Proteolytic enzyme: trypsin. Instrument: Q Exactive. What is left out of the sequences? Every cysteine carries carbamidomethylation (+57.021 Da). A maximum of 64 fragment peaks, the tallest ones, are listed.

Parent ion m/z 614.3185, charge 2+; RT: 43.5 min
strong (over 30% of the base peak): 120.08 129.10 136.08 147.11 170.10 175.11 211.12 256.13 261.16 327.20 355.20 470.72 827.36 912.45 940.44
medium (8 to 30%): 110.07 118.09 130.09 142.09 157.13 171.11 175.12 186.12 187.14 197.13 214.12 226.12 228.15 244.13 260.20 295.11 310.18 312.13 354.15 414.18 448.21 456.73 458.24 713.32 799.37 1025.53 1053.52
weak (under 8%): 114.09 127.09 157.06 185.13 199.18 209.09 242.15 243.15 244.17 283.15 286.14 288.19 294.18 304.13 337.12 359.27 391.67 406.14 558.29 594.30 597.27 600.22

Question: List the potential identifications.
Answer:
  ARPNCGGNLLGV (0.99)

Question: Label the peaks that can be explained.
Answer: y1 at 118.09 | y2 at 175.11 | y3 at 288.19 | b2 at 228.15 | b7 at 713.32 | b8 at 827.36 | b8(2+) at 414.18 | b9 at 940.44 | b9(2+) at 470.72 | b10 at 1053.52 | b2-17 at 211.12 | a8 at 799.37 | a9 at 912.45 | a10 at 1025.53 | internal PNCGGN at 600.22

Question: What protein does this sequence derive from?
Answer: Aggrecan core protein (ACAN, F7C3C6), residues 314 to 325.